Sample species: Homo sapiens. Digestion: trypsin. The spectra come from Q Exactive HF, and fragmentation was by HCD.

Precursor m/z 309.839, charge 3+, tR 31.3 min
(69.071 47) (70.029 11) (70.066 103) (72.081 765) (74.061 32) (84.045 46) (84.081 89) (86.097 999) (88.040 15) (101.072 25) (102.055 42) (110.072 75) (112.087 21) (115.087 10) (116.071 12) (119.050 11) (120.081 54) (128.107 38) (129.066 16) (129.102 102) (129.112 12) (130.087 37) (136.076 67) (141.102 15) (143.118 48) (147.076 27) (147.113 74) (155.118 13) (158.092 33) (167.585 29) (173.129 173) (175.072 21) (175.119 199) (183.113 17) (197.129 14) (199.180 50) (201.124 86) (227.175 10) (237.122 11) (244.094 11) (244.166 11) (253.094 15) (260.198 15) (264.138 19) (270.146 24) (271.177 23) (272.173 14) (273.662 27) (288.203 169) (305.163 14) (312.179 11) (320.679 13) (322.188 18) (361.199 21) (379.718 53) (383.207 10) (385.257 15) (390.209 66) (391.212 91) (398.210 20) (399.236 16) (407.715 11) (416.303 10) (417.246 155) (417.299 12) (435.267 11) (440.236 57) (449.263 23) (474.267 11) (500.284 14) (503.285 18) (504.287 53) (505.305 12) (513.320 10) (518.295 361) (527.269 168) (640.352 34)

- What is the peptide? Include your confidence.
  {"ISSLSGAHR": "99%"}

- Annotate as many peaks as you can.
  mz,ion
86.10,imm. L/I
110.07,imm. H
112.09,imm. R-NH3
129.11,imm. R
158.09,y(1)-NH3
173.13,a(2)
175.12,y(1)
183.11,b(2)-H2O
201.12,b(2)
264.14,y(5)++
270.15,b(3)-H2O
312.18,y(2)
320.68,y(6)++
407.72,y(8)++
440.24,y(4)
527.27,y(5)
640.35,y(6)

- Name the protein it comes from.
  Probable ATP-dependent RNA helicase DHX37 (DHX37, Q8IY37), residues 143 to 151.